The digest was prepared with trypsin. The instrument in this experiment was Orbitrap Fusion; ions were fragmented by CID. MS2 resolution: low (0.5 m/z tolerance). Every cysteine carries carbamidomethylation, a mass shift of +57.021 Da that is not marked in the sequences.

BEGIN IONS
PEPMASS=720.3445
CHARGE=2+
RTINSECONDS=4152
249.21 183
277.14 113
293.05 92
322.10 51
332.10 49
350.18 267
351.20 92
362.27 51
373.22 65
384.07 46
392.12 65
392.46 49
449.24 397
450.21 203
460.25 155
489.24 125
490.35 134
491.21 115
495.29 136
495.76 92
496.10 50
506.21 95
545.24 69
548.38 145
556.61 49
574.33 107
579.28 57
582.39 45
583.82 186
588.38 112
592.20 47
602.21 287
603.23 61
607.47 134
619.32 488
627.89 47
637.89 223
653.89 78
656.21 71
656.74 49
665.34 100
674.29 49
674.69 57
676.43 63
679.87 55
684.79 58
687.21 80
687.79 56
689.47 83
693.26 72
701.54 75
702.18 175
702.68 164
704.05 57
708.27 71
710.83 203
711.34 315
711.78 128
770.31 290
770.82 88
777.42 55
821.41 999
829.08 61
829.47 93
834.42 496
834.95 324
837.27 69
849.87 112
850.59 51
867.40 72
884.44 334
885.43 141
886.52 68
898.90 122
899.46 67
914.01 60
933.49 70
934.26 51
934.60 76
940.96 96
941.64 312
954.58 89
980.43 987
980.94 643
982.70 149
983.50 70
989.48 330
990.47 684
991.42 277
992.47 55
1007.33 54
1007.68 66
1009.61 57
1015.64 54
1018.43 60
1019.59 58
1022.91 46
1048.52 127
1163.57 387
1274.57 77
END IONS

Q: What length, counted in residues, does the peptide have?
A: It contains 12 residues.

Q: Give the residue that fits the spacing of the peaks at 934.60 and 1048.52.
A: The interval measures 113.92 and matches asparagine (N), residue mass 114.04.

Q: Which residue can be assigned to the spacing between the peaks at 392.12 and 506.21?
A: The match is asparagine (N): gap 114.09, residue mass 114.04.

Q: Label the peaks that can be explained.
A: 249.21 (a2); 277.14 (b2); 392.12 (b3); 489.24 (b4-NH3); 490.35 (y4); 506.21 (b4); 582.39 (y10++); 602.21 (b5-NH3); 603.23 (b5-NH3 isotope); 619.32 (y5 or b5); 711.34 (parent-H2O++); 821.41 (y7); 933.49 (b8-NH3); 934.60 (y8); 1048.52 (y9); 1163.57 (y10)

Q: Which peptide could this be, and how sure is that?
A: YLDNISDEEITK
Estimated confidence: 99%
Also possible: none found

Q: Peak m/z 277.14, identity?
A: The signal at m/z 277.14 corresponds to b2, namely the first 2 residues (YL), charge 1+.

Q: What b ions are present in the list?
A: b2, b3 and b4.